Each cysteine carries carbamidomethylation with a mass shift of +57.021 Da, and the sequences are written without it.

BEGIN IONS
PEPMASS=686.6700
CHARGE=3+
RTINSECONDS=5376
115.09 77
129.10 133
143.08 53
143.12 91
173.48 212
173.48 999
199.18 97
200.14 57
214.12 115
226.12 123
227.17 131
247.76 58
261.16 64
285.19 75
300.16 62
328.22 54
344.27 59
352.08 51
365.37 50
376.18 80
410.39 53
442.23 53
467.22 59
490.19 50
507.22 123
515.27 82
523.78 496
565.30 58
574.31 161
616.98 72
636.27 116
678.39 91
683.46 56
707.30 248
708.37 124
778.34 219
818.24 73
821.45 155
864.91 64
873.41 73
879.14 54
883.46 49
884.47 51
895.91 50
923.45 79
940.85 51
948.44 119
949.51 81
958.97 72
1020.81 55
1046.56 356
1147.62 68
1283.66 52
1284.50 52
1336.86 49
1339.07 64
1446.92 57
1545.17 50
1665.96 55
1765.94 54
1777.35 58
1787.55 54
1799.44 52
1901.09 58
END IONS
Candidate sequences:
1. AAAVEAKPDWAGLAAEMDNK: 0.99
Modified residues: none | Theoretical neutral mass: 2056.9888 Da | Bonds covered: 11 of 19 | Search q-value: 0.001 | Measured neutral mass: 2056.988 Da | Residues the ladder does not order: A6-A11, G12-L13, N19-K20
Labelled peaks: 707.30 (y6), 778.34 (y7), 129.10 (y1-H2O), 507.22 (y4), 948.44 (y9), 636.27 (y5), 214.12 (b3), 376.18 (y3), 115.09 (a2), 873.41 (y16^2), 261.16 (y2), 300.16 (internal AVE), 442.23 (b5), 143.08 (b2), 490.19 (y4-NH3)

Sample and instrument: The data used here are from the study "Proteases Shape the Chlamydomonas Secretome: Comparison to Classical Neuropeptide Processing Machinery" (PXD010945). The sample derives from Chlamydomonas reinhardtii. Sample conditions: material: soluble secretome of mating gametes; extract: SDS-PAGE gel slice, tryptic digest. Proteolysis was carried out with trypsin. Instrument: Orbitrap Fusion; fragmentation: HCD.